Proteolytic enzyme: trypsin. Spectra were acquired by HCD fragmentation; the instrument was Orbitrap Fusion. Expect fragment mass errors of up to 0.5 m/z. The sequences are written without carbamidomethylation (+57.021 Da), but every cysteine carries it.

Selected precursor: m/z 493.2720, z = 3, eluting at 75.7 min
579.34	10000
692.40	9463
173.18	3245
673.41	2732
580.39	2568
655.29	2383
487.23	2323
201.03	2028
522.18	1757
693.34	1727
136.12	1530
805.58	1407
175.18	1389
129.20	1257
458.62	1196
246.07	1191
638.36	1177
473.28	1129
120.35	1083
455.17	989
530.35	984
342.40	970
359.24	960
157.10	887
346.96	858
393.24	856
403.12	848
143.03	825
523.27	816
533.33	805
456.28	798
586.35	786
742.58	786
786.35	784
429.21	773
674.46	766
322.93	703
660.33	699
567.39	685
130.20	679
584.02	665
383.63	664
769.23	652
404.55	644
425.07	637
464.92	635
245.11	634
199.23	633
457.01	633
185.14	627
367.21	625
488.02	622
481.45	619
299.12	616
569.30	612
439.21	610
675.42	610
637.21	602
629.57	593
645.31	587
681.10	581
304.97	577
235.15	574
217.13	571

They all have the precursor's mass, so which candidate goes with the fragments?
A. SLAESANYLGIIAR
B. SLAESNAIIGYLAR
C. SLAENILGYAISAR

The answer is B. Matching b and y ions: 8 for A, 14 for B and 3 for C.

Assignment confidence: near certain, 99%
Fragment annotation:
* 136.12 = imm. Y
* 157.10 = y1-H2O+
* 173.18 = a2+
* 175.18 = y1+
* 201.03 = b2+
* 246.07 = y2+
* 346.96 = y6++
* 359.24 = y3+
* 403.12 = y7++
* 522.18 = y4+
* 523.27 = y4+ iso1
* 579.34 = y5+
* 580.39 = y5+ iso1
* 655.29 = b7-H2O+
* 673.41 = b7+
* 692.40 = y6+
* 693.34 = y6+ iso1
* 786.35 = b8+
* 805.58 = y7+